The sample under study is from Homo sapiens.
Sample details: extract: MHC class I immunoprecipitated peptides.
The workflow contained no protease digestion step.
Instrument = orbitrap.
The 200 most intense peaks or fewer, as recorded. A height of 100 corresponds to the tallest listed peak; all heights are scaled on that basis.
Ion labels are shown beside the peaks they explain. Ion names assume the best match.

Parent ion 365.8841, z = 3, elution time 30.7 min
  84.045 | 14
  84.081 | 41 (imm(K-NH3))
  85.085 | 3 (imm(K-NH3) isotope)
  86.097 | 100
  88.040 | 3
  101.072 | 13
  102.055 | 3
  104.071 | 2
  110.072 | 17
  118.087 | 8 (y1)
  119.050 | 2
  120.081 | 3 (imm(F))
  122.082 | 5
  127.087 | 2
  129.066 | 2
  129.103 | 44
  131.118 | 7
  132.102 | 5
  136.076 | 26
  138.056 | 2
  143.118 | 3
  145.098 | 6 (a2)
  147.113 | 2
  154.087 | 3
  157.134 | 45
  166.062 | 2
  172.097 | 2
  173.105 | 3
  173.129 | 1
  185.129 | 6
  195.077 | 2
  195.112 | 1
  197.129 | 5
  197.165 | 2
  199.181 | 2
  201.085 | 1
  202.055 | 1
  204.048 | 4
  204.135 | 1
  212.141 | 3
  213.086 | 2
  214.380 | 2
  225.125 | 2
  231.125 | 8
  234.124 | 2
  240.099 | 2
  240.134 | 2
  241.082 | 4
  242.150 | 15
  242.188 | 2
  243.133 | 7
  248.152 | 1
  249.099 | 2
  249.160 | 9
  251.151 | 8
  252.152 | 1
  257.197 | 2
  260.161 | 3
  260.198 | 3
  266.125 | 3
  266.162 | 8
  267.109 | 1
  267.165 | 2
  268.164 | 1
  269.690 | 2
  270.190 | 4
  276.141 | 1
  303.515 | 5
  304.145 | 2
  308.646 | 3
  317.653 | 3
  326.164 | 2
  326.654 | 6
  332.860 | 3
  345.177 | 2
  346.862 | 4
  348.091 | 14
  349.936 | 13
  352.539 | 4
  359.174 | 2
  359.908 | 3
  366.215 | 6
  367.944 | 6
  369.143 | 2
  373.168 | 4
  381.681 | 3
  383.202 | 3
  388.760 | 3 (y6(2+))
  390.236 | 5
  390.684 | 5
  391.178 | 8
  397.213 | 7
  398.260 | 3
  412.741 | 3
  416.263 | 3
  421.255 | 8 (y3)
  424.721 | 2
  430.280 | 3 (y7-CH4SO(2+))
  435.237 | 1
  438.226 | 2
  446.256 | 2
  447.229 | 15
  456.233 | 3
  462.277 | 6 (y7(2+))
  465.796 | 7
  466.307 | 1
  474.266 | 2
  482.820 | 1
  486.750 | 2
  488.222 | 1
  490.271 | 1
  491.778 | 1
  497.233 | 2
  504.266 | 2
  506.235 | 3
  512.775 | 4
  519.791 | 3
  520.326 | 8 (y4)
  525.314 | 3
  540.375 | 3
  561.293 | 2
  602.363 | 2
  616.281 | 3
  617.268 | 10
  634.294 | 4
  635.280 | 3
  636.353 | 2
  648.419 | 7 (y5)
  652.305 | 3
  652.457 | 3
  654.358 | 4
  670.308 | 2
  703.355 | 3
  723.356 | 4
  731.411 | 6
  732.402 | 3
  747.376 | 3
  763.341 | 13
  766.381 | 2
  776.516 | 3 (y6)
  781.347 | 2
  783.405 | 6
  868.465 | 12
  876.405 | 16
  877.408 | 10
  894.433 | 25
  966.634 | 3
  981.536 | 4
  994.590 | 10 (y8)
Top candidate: TAM[+15.9949]KKVFRV (confidence 90%)
Modifications: oxidation on M3; Elemental formula: C49H86N14O12S; Explained intensity: 12%; Bonds covered: 7 of 8; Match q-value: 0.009; Protein: Adenine DNA glycosylase (MUTYH, Q9UIF7); Position in protein: 485-493